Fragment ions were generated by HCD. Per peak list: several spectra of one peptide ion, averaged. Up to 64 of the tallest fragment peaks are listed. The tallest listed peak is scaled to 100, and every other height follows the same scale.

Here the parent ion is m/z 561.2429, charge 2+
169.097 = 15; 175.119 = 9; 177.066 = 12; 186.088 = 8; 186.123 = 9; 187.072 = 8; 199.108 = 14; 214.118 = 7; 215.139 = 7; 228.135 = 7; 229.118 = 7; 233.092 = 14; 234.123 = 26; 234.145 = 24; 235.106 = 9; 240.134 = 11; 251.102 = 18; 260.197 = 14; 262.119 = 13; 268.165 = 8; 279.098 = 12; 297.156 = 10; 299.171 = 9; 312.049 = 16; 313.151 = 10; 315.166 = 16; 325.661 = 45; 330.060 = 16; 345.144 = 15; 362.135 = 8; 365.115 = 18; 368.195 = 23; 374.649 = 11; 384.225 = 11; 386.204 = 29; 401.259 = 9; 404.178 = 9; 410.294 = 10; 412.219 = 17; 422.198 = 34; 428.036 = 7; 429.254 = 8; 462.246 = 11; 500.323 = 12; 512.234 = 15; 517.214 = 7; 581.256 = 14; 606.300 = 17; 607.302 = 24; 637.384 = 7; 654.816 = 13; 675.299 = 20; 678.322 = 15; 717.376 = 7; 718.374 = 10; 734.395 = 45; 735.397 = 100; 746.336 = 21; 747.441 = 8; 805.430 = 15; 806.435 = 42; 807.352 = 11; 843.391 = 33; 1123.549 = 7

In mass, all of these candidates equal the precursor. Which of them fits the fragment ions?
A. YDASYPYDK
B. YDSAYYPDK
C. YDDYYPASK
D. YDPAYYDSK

The answer is D.

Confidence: 0.99
Peaks accounted for:
- y2, 234.145
- y4, 512.234
- y5, 675.299
- y6, 746.336
- y7, 843.391
- y7^2, 422.198
- b2, 279.098
- a2, 251.102